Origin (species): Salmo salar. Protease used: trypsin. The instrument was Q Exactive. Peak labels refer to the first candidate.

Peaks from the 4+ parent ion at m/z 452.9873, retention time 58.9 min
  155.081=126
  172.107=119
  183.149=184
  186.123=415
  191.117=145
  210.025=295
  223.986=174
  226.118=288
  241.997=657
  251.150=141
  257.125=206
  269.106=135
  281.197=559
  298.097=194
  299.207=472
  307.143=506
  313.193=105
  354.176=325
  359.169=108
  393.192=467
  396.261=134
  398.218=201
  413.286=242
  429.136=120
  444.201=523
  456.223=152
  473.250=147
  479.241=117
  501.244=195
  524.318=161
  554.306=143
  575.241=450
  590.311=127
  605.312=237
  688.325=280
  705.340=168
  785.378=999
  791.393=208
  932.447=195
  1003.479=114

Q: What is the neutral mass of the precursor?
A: Take the m/z, subtract 1.00728, multiply what remains by 4, and you get 1807.920 Da.

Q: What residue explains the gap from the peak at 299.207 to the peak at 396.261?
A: With a residue mass of 97.053, proline (P) matches the gap of 97.054.

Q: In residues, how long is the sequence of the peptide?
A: Residues: 16.

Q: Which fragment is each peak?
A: y2 +C[Carbamidomethyl]K = 307.143, y3 +H = 444.201, y4 +M = 575.241, y5 +L = 688.325, y6 +P = 785.378, y6²⁺ = 393.192, y7 +F = 932.447, y8 +A = 1003.479, b2 +GK = 186.123, b3 +L = 299.207, b4 +P = 396.261, b5 +Q = 524.318, b3-H2O = 281.197, int PG = 155.081, int PQ = 226.118, int GQA = 257.125, int MH = 269.106, int HC[Carbamidomethyl] = 298.097, int PGQA = 354.176, int MHC[Carbamidomethyl] = 429.136, int PLMH = 479.241, int PGQAF = 501.244

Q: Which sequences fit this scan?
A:
1. GKLPQPGQAFPLMHC[Carbamidomethyl]K | confident

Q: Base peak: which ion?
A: Peak m/z 785.378 -> y6: the last 6 residues (PLMHCK), charge 1+.

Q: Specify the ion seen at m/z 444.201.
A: For m/z 444.201, the assignment is y3: the last 3 residues (HCK), charge 1+.

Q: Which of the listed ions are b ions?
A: b2, b3, b4 and b5.